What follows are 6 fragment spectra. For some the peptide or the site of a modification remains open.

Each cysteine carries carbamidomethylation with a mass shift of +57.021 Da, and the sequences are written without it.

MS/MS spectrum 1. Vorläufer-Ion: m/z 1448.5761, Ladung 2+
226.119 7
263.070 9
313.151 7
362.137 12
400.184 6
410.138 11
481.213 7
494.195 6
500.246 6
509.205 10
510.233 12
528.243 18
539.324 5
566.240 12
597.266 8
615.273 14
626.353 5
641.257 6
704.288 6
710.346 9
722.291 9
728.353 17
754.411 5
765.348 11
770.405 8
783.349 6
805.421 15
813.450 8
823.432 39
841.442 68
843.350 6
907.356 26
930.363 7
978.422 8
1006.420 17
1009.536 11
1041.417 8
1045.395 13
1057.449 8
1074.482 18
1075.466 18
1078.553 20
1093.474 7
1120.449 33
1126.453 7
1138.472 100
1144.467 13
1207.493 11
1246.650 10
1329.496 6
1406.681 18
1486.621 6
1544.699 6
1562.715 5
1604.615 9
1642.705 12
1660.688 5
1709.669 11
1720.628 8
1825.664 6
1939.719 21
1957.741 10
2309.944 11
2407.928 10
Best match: LLSPAGSSGAPAS[Phospho]PACSS[Phospho]PPSSEFM[Oxidation]DVN
Assignment confidence: 0.85
Protein's organism: Homo sapiens | Measured neutral mass: 2895.138 Da | Stretches of unproven order: L1-G6, S8-G9, P11-A12, P14-S18, P20-E23, M25-N28
Ion assignments: 226.119 is int PAG, 263.070 is int M[Oxidation]D, 313.151 is int SPAG, 362.137 is int M[Oxidation]DV, 400.184 is int PAGSS, 410.138 is int FM[Oxidation]D, 494.195 is y4, 509.205 is int FM[Oxidation]DV, 539.324 is b6, 626.353 is b7, 641.257 is y5, 770.405 is b9, 813.450 is a10, 823.432 is b10-H2O, 841.442 is b10, 1009.536 is b12, 1041.417 is y9, 1074.482 is y10-CH4SO, 1078.553 is b13-H3PO4, 1120.449 is y10-H2O, 1138.472 is y10, 1207.493 is y11-H3PO4, 1246.650 is b15-H3PO4, 1406.681 is b16-H3PO4, 1486.621 is b16-H2O, 1660.688 is b18-H3PO4, 1720.628 is y15, 1957.741 is y18-H3PO4

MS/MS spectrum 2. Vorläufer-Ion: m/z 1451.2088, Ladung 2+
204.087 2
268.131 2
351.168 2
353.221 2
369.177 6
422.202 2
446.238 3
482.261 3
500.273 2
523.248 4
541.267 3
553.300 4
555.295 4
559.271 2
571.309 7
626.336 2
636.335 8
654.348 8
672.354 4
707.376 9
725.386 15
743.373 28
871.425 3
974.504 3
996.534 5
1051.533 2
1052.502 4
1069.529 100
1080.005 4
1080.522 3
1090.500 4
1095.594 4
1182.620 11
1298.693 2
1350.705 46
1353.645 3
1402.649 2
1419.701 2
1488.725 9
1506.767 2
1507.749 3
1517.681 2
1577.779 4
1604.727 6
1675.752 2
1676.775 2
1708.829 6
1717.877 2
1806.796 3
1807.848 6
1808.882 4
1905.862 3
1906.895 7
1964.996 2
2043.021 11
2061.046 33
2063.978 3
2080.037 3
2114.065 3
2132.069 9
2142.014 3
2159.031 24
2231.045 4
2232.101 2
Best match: TAPTSTIAPGVVMASS[Phospho]PALPTQPAEEAAR
Assignment confidence: 0.98
Protein's organism: Homo sapiens | Measured neutral mass: 2900.403 Da | Stretches of unproven order: T1-T6, P9-V11, P17-A18, P20-T21, P23-E25, E26-R29
Ion assignments: 446.238 is y4, 500.273 is int PTSTI, 541.267 is b6-H2O, 555.295 is int PGVVMA, 559.271 is b6, 571.309 is int PTSTIA, 654.348 is b7-H2O, 672.354 is b7, 725.386 is b8-H2O, 743.373 is y7, 871.425 is y8, 996.534 is b11, 1051.533 is y10-H2O, 1052.502 is y10-NH3, 1069.529 is y10, 1080.005 is y21++, 1095.594 is b12, 1182.620 is y11, 1350.705 is y13, 1419.701 is y14-H3PO4, 1506.767 is y15-H3PO4, 1517.681 is y14, 1577.779 is y16-H3PO4, 1604.727 is y15, 1675.752 is y16, 1708.829 is y17-H3PO4, 1806.796 is y17, 1905.862 is y18, 2061.046 is b22-H3PO4, 2132.069 is y22-H3PO4, 2142.014 is b22-NH3, 2159.031 is b22

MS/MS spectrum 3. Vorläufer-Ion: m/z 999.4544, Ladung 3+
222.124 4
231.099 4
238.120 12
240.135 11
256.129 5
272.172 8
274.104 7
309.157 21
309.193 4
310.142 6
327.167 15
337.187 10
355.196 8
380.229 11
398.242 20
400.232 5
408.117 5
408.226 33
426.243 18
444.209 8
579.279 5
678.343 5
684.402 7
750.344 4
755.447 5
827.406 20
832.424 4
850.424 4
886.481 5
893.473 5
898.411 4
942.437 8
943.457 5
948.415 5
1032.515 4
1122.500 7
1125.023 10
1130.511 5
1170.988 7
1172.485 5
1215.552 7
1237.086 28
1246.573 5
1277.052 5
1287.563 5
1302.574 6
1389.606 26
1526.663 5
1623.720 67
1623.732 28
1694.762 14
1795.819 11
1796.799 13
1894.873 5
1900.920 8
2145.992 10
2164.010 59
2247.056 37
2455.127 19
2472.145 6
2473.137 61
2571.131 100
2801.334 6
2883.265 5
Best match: APASVPET[Phospho]PTAVTAPHSSSWDTYYQPR
Assignment confidence: 0.65
Close rivals: APASVPETPT[Phospho]AVTAPHSSSWDTYYQPR - 0.30
The site of the modification is ambiguous.
Protein's organism: Homo sapiens | Measured neutral mass: 2995.341 Da
Ion assignments for the first candidate: 222.124 is b3-H2O, 238.120 is int PAS-H2O, 240.135 is b3, 256.129 is int PAS, 272.172 is y2, 309.157 is b4-H2O, 327.167 is b4, 355.196 is int PASV, 398.242 is a5, 400.232 is y3, 408.117 is int PET[Phospho], 408.226 is b5-H2O, 426.243 is b5, 827.406 is y6, 832.424 is b9-H3PO4, 898.411 is y15++, 942.437 is y7, 1215.552 is y9, 1237.086 is y22-H3PO4++, 1277.052 is y22-H2O++, 1389.606 is y11, 1526.663 is y12, 1623.720 is y13, 1694.762 is b17, 1795.819 is y15, 1894.873 is y16, 2145.992 is y19-H2O, 2164.010 is y19, 2247.056 is y20-H3PO4, 2473.137 is y22-H3PO4, 2571.131 is y22

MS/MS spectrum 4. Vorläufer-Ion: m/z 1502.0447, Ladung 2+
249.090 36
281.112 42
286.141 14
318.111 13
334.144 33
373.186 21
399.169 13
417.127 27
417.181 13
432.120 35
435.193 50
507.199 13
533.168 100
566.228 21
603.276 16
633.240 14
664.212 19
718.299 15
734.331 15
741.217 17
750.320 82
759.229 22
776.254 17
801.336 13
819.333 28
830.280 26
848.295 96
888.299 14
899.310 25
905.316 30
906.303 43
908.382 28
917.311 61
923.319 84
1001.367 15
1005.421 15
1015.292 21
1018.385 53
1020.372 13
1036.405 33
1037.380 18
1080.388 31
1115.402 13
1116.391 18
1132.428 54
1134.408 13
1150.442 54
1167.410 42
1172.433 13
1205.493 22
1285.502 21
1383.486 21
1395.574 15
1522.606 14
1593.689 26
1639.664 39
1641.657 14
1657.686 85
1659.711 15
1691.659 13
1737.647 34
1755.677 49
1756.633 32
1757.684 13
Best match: DDGEMGGNFLNPFQSESYS[Phospho]PSMTM[Oxidation]S[Phospho]V
Assignment confidence: 0.95
Protein's organism: Homo sapiens | Measured neutral mass: 3002.075 Da | Stretches of unproven order: D1-E4, M5-N8, P12-Y18, P20-S21, M24-V26
Ion assignments: 249.090 is int TM[Oxidation], 318.111 is int GEM, 334.144 is y3-H3PO4, 373.186 is int PFQ, 417.127 is b4, 417.181 is int PSMT, 432.120 is y3, 435.193 is y4-H3PO4, 533.168 is y4, 566.228 is y5-H3PO4, 664.212 is y5, 750.320 is y7-H3PO4, 759.229 is b8-NH3, 776.254 is b8, 830.280 is y7-H2O, 848.295 is y7, 905.316 is b9-H2O, 906.303 is b9-NH3, 917.311 is y8-H3PO4, 923.319 is b9, 1015.292 is y8, 1018.385 is b10-H2O, 1036.405 is b10, 1080.388 is y9-H3PO4, 1132.428 is b11-H2O, 1150.442 is b11, 1167.410 is y10-H3PO4, 1383.486 is y12-H3PO4, 1755.677 is y15-H3PO4

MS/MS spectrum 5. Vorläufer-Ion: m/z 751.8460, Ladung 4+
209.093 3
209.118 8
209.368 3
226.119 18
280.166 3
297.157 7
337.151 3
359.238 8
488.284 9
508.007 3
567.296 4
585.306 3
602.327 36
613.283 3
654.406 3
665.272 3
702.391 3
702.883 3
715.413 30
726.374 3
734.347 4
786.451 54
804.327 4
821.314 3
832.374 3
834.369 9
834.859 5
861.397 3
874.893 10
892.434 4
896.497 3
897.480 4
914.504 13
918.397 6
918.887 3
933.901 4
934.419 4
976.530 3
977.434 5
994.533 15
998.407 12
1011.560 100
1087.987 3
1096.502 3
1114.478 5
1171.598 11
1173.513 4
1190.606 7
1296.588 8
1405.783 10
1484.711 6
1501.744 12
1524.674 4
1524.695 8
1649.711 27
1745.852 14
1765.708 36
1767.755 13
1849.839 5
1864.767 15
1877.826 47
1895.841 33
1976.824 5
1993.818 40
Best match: TGGSS[Phospho]PEALHRPYGCDVEPQALNEAIR
Assignment confidence: 0.60
Close rivals: TGGS[Phospho]SPEALHRPYGCDVEPQALNEAIR - 0.20; T[Phospho]GGSSPEALHRPYGCDVEPQALNEAIR - 0.05
The site of the modification is ambiguous.
Protein's organism: Homo sapiens | Measured neutral mass: 3003.355 Da
Ion assignments for the first candidate: 226.119 is int PQ, 297.157 is int PQA, 359.238 is y3, 488.284 is y4, 585.306 is y5-NH3, 602.327 is y5, 665.272 is b18+++, 715.413 is y6, 786.451 is y7, 834.369 is b16-H3PO4++, 896.497 is y8-H2O, 897.480 is y8-NH3, 914.504 is y8, 994.533 is y9-NH3, 1011.560 is y9, 1096.502 is b21-H3PO4++, 1173.513 is b11, 1765.708 is b16, 1864.767 is b17, 1895.841 is b18-H3PO4, 1993.818 is b18

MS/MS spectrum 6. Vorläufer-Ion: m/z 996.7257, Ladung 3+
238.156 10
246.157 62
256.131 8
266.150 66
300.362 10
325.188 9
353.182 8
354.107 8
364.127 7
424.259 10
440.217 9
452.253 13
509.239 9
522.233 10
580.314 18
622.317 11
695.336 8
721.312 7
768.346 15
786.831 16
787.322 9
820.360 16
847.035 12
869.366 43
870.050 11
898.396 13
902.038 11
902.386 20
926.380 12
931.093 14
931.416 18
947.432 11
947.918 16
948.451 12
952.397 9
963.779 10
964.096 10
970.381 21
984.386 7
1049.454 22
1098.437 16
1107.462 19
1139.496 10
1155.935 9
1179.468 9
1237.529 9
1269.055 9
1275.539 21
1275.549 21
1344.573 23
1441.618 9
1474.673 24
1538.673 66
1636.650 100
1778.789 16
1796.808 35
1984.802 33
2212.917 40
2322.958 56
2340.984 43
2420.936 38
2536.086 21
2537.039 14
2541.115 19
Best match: SVS[Phospho]PVQDLDDDTPPS[Phospho]PAHSDM[Oxidation]PYDAR
Assignment confidence: 0.80
Close rivals: S[Phospho]VSPVQDLDDDTPPS[Phospho]PAHSDM[Oxidation]PYDAR - 0.15
The site of the modification is ambiguous.
Protein's organism: Homo sapiens | Measured neutral mass: 2987.155 Da
Ion assignments for the first candidate: 246.157 is y2, 256.131 is b3-H3PO4, 325.188 is int PVQ, 353.182 is b4-H3PO4, 354.107 is b3, 364.127 is int VS[Phospho]P, 440.217 is int PVQD, 452.253 is b5-H3PO4, 580.314 is b6-H3PO4, 695.336 is b7-H3PO4, 721.312 is y13-H3PO4++, 768.346 is y6, 820.360 is y15-H3PO4++, 869.366 is y15++, 952.397 is y8-H2O, 970.381 is y8, 984.386 is y17++, 1049.454 is y19-H3PO4++, 1098.437 is y19++, 1107.462 is y9, 1155.935 is y20++, 1269.055 is y23-H3PO4++, 1275.539 is y11, 1344.573 is y12-H3PO4, 1441.618 is y13-H3PO4, 1538.673 is y14-H3PO4, 1636.650 is y14, 1984.802 is y18-H3PO4, 2212.917 is y20-H3PO4, 2340.984 is y21-H3PO4, 2420.936 is y21-H2O, 2537.039 is y23-H3PO4

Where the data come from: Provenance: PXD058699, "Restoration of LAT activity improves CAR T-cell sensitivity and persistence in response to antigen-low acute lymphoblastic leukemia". Sample from Homo sapiens. The protein sample was treated with trypsin for digestion. The data come from Q Exactive HF-X. Note that fragments of known charge are reported as if singly charged.